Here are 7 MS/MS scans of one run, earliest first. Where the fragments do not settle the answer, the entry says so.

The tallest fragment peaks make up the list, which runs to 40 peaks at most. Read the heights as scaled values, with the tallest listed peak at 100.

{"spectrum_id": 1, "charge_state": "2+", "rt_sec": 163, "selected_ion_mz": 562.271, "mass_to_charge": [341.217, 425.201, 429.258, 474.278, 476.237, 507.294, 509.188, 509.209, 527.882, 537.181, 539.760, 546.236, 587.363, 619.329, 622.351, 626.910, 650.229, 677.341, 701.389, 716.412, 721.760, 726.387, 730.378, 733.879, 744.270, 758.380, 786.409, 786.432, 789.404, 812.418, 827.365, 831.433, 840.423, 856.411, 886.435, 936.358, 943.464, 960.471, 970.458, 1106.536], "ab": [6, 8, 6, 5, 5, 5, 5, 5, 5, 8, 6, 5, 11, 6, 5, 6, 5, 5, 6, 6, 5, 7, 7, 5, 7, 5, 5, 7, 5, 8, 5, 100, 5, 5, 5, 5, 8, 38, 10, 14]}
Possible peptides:
1. YEDEINK[+57.0215]R, probability 70%
Observed mass: 1122.527 Da
Annotation: y3+ 474.278, a4+ 509.188, b4+ 537.181, y4+ 587.363, y5+ 716.412, y6+ 831.433, y7+ 960.471

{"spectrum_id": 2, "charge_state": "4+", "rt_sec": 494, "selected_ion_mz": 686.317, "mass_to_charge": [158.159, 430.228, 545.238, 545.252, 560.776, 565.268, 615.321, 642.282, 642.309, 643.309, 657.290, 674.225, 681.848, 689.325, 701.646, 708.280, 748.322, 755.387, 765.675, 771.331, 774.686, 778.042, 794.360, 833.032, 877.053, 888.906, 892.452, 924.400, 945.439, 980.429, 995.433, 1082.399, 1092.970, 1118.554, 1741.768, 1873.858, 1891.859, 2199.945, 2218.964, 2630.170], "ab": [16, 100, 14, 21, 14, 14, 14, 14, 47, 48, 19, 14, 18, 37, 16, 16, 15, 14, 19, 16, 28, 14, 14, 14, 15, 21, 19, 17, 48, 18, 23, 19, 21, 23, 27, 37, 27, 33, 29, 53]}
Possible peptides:
1. IDDPT[-18.0106]DSKPEDWDKPEHIPDPDAK, probability 10%
2. IDDPTDS[-18.0106]KPEDWDKPEHIPDPDAK, probability 5%
3. ID[-18.0106]DPTDSKPEDWDKPEHIPDPDAK, probability 5%
4. IDD[-18.0106]PTDSKPEDWDKPEHIPDPDAK, probability 5%
The doubt is over which residue is modified.
Observed mass: 2741.239 Da
Annotation (best match): y4+ 430.228, internal-DWDK 545.238, y5+ 545.252, y11-NH3++ 615.321, y6+ 642.309, internal-PEHIPD 689.325, b7-H2O+ 708.280, y7+ 755.387, internal-PEDWDK 771.331, y23+++ 877.053, y8+ 892.452, y10+ 1118.554

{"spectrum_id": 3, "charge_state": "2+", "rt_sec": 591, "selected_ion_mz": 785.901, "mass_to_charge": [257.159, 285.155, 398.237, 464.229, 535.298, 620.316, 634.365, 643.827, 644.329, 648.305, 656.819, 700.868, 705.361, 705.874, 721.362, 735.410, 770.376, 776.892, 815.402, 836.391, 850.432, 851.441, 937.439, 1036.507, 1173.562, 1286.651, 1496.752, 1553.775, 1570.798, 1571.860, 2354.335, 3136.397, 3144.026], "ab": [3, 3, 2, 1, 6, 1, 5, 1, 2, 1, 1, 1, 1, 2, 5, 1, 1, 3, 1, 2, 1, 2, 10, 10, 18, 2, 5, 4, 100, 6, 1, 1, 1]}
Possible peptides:
1. [+57.0215]-NLLHVTDTGVGMTR, probability 70%
Observed mass: 1569.787 Da
Annotation: a2+ 257.159, b2+ 285.155, b3+ 398.237, y4+ 464.229, b4+ 535.298, y6+ 620.316, b5+ 634.365, y12++ 643.827, y12++ M+1 644.329, y7+ 721.362, b6+ 735.410, precursor-H2O++ 776.892, y8+ 836.391, b7+ 850.432, y9+ 937.439, y10+ 1036.507, y11+ 1173.562, y12+ 1286.651, precursor+ 1570.798

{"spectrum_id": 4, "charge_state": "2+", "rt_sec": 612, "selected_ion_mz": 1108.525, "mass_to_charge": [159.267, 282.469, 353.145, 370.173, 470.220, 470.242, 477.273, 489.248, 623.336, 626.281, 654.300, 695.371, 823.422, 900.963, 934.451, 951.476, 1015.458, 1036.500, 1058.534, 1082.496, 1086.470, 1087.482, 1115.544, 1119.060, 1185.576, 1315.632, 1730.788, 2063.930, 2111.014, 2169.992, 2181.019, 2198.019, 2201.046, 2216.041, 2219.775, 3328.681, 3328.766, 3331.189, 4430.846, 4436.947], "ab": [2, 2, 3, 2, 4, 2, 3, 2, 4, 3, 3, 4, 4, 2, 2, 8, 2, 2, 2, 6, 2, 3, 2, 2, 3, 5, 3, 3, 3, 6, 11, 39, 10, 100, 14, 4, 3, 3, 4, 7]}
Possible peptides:
1. [+57.0215]-QTTVSNSQQAYQEAFEISK, probability 40%
Observed mass: 2215.035 Da
Annotation: b3-H2O+ 370.173, b4-NH3+ 470.220, y5+ 623.336, y7+ 823.422, y8-NH3+ 934.451, y8+ 951.476, y10+ 1185.576, precursor+ 2216.041

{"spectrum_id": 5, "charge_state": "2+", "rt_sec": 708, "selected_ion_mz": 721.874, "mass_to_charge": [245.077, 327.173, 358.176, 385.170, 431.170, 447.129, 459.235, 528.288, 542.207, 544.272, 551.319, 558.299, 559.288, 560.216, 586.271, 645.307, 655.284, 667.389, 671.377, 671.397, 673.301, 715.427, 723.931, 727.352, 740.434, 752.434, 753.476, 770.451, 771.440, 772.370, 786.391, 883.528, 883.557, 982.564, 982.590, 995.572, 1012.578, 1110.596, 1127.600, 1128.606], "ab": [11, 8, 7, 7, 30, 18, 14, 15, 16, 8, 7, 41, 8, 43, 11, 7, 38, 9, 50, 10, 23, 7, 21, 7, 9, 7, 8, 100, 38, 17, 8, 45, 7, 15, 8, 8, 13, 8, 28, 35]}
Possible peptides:
1. SDIDEIVLVGGST[-18.0106]R, probability 55%
2. SDIDEIVLVGGS[-18.0106]TR, probability 35%
The doubt is over which residue is modified.
Observed mass: 1441.733 Da
Annotation (best match): internal-DE 245.077, y3-H2O+ 327.173, b4+ 431.170, y5+ 459.235, b5-H2O+ 542.207, y6+ 558.299, b5+ 560.216, a6+ 645.307, b6-H2O+ 655.284, y7+ 671.377, b6+ 673.301, y8-H2O+ 752.434, y8+ 770.451, b7+ 772.370, y9+ 883.528, y10+ 1012.578, y11-NH3+ 1110.596, y11+ 1127.600, y11+ M+1 1128.606

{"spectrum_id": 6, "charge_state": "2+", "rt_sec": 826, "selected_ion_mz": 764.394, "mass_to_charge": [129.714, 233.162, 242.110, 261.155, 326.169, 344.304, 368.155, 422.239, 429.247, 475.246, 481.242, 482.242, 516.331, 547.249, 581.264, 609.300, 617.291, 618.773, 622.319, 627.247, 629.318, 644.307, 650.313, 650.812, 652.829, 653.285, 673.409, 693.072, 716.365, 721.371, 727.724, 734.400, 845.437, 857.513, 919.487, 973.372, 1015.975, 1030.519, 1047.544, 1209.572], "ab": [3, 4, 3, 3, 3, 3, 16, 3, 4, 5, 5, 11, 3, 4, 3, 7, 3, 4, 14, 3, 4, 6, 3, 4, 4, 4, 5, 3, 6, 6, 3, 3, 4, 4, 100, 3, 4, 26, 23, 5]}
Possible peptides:
1. GYFIQPTVFGD[+57.0215]VK, probability 35%
Observed mass: 1526.773 Da
Annotation: b3+ 368.155, y4+ 475.246, b4+ 481.242, b5+ 609.300, y5+ 622.319, y6+ 721.371, y8+ 919.487, y9-NH3+ 1030.519, y9+ 1047.544

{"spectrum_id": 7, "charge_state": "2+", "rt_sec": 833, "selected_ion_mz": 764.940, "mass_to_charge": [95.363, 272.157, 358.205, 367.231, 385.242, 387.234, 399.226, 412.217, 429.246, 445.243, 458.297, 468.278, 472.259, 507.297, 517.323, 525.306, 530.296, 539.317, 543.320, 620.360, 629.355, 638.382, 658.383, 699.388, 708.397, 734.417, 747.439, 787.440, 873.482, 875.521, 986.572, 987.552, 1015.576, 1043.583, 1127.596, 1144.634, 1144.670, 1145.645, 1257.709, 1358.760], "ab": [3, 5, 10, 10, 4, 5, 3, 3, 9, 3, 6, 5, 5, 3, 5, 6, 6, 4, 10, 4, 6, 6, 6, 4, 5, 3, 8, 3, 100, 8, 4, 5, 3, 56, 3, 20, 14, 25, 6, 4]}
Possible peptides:
1. VATLTGLPFVTAPNK, probability 75%
Observed mass: 1527.865 Da
Annotation: b3+ 272.157, y3+ 358.205, b4-H2O+ 367.231, b4+ 385.242, y4-NH3+ 412.217, y4+ 429.246, internal-PFVT 445.243, b5-H2O+ 468.278, b6-H2O+ 525.306, y5+ 530.296, b6+ 543.320, y12-H2O++ 620.360, y6+ 629.355, b7-H2O+ 638.382, y8+ 873.482, y9+ 986.572, y10+ 1043.583, y11-NH3+ 1127.596, y11+ 1144.634, y11+ M+1 1145.645, y12+ 1257.709, y13+ 1358.760

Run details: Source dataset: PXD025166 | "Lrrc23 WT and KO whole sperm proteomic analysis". The sample material stems from Mus musculus. The study asks how loss of LRRC23, a protein needed to stabilise the sperm axoneme, changes the sperm proteome. Whole sperm from Lrrc23 wild-type and knockout mice were compared by label-free proteomics, one run per genotype. Recorded for this sample: material: sperm; genotype: wild type; extract: urea lysate, trypsin digest. Proteolytic enzyme: trypsin. Instrument: timsTOF Pro.